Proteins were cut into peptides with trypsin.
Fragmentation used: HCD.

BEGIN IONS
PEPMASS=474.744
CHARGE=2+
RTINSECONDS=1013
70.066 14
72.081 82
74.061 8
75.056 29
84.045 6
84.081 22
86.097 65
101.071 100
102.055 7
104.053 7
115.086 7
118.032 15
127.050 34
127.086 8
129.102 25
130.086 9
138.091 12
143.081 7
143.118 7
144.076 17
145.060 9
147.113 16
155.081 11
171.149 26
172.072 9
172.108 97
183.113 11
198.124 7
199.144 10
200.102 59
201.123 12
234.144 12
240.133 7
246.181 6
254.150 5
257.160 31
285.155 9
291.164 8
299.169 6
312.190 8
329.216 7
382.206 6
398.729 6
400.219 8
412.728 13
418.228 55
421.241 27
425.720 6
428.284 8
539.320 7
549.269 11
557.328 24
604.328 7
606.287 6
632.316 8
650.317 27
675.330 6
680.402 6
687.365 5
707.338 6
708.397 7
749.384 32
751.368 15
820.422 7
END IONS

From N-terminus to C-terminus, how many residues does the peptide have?
9 residues.

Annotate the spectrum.
147.113 y1 +K
234.144 y2 +S
418.228 y4 +PS
549.269 y5 +M
650.317 y6 +T
749.384 y7 +V
820.422 y8 +A
200.102 b2 +[+57.0215]-AA
299.169 b3 +V
400.219 b4 +T
129.102 y1-H2O
130.086 y1-NH3
382.206 b4-H2O
101.071 a1
172.108 a2
183.113 int. VT-H2O
201.123 int. VT
70.066 imm(P)
72.081 imm(V)
74.061 imm(T)
84.081 imm(K-NH3)
104.053 imm(M)

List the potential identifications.
[+57.0215]-AAVTMPSSK
How sure: 0.85

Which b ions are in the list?
b2, b3 and b4.

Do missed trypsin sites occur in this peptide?
No site was missed.

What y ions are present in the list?
y1, y2, y4, y5, y6, y7 and y8.